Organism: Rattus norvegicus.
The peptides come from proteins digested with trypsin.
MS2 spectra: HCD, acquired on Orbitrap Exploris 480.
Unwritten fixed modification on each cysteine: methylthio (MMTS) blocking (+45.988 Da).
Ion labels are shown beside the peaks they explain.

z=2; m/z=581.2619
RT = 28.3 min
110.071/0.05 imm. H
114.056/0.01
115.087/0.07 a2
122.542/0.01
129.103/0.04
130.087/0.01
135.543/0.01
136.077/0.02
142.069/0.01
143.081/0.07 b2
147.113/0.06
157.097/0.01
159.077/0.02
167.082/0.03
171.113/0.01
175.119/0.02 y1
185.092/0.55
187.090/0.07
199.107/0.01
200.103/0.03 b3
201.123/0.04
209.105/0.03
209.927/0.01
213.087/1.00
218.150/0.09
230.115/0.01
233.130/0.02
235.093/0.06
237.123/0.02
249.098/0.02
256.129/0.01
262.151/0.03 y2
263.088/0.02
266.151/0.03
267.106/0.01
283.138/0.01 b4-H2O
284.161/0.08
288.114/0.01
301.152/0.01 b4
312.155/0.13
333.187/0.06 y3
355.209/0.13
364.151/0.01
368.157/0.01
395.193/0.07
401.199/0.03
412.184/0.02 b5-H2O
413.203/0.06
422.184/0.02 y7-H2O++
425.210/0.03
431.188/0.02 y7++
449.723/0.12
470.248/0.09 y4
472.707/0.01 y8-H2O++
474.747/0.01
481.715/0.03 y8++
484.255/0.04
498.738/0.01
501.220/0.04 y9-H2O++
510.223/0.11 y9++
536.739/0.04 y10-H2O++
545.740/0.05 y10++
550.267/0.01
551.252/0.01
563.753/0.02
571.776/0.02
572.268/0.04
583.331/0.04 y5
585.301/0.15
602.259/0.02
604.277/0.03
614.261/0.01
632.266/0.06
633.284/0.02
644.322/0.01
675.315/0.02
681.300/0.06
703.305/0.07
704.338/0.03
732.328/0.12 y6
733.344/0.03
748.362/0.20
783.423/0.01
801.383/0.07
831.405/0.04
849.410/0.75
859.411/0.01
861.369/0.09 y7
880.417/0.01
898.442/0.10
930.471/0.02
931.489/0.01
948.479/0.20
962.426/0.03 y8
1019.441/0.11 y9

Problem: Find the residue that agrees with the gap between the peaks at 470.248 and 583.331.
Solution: Gap 113.083: leucine or isoleucine (L/I), residue mass 113.084.

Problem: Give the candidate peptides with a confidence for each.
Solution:
1) AAGTECLHASR, 99%

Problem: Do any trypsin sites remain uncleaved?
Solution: There are none.

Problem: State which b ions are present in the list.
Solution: b2, b3 and b4.

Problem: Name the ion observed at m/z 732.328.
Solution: The identity of the m/z 732.328 peak is y6: the last 6 residues (CLHASR), charge 1+.